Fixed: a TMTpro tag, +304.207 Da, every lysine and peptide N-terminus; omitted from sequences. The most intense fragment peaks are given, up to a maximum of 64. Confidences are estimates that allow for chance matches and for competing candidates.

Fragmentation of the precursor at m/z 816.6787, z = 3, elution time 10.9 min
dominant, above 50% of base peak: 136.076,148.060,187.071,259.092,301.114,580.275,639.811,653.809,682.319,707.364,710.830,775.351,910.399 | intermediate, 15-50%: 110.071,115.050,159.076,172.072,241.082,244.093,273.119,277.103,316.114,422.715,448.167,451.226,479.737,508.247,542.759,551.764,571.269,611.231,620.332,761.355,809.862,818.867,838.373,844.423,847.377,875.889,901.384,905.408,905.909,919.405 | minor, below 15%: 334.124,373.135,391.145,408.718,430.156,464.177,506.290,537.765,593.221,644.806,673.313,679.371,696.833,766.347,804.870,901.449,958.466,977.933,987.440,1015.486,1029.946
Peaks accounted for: y1 +E 148.060, y2 +E 277.103, y3 +G 334.124, y4 +G 391.145, y5 +G 448.167, y6 +Y 611.231, b3 +GGS 506.290, b5 +GG 620.332, b6 +S 707.364, b7 +H 844.423, b7 2+ 422.715, b8 +G 901.449, b8 2+ 451.226, b9 +G 958.466, b9 2+ 479.737, b10 +G 1015.486, b10 2+ 508.247, b11 2+ +S 551.764, b12 2+ +G 580.275, b13 2+ +F 653.809, b14 2+ +G 682.319, b15 2+ +G 710.830, b16 2+ +E 775.351, b17 2+ +S 818.867, b18 2+ +G 847.377, b19 2+ +G 875.889, b20 2+ +S 919.405, y2-H2O 259.092, y3-H2O 316.114, y4-H2O 373.135, y5-H2O 430.156, y6-H2O 593.221, b11-H2O 2+ 542.759, b12-H2O 2+ 571.269, b13-H2O 2+ 644.806, b14-H2O 2+ 673.313, b16-H2O 2+ 766.347, b17-H2O 2+ 809.862, b18-H2O 2+ 838.373, b20-H2O 2+ 910.399, a6 679.371, int(GG) 115.050, int(GE-CO) 159.076, int(GGG) 172.072, int(GE) 187.071, int(GGE) 244.093, int(GGGE) 301.114, Imm-H 110.071, Imm-Y 136.076
Leading candidate: GGSGGSHGGGSGFGGESGGSYGGGEE
Match confidence: almost certain
Modifications: only the fixed ones
Backbone bonds with an ion: 22 of 25
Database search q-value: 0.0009
Protein: Keratin, type I cytoskeletal 9 (KRT9, P35527)
Taxon: Homo sapiens
Cleavage: one end was not made by the enzyme

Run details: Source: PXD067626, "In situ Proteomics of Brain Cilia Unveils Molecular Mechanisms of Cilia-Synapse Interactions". The material is from Mus musculus. Sample conditions: extract: streptavidin-enriched biotinylated proteins; fraction: fraction 2. The protease here was trypsin. Frag. method: HCD.